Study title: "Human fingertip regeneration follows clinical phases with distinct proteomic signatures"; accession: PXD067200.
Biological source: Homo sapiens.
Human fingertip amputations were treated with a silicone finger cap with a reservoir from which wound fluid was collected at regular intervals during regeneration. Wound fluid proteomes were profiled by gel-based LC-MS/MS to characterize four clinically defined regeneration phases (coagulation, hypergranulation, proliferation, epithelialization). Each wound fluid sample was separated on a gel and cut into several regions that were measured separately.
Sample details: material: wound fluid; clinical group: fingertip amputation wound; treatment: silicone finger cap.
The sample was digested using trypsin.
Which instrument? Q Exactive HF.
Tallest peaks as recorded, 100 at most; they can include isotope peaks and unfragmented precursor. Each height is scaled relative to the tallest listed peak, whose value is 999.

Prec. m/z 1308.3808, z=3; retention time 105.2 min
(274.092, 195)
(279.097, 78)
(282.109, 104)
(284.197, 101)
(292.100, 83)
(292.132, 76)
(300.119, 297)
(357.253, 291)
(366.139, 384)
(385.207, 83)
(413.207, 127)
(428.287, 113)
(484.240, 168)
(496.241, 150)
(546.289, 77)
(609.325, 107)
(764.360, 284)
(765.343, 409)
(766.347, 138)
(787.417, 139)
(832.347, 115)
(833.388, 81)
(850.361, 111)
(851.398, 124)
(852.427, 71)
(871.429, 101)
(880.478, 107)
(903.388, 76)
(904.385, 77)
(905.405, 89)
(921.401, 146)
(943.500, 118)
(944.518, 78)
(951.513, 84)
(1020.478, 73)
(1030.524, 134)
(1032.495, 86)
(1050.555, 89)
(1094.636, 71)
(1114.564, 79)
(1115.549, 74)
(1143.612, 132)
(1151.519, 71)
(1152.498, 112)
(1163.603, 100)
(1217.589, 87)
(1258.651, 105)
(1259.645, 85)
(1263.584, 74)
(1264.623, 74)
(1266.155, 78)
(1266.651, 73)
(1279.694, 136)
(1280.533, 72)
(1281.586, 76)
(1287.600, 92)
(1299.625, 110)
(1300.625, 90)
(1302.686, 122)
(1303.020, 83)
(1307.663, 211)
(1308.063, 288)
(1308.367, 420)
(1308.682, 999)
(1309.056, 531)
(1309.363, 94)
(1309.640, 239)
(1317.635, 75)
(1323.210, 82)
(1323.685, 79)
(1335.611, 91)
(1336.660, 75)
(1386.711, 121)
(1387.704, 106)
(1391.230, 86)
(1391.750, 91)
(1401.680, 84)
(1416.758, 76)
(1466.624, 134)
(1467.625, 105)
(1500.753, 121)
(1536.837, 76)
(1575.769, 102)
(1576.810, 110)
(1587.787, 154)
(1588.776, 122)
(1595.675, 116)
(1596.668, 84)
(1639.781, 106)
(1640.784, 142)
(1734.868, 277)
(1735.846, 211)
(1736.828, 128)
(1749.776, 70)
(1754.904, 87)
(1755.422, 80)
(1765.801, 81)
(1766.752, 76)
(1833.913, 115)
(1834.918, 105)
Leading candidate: LSITGTYDLKSVLGQLGITKVFSNGADLSGVTEEAPLK with an M+1 precursor [35%]
Precursor neutral mass: 3922.121 Da (M+1 peak)
Assigned peaks:
| m/z | ion |
|---|---|
| 357.253 | y3 |
| 1734.868 | y17 |
| 1587.787 | y16 |
| 787.417 | y7 |
| 1030.524 | y10 |
| 1143.612 | y11 |
| 851.398 | b8 |
| 1500.753 | y15 |
| 1386.711 | y14 |
| 943.500 | y9 |
| 1833.913 | y18 |
| 428.287 | y4 |
| 1387.704 | y14 iso1 |
| 1834.918 | y18 iso1 |
| 1258.651 | y12 |
| 284.197 | int LGI |
| 1391.750 | b13 |
| 1259.645 | y12 iso1 |
| 385.207 | y7-H2O(2+) |
| 833.388 | b8-H2O |
| 1266.155 | y25(2+) |
| 1266.651 | y25(2+) iso1 |
| 1094.636 | b21(2+) |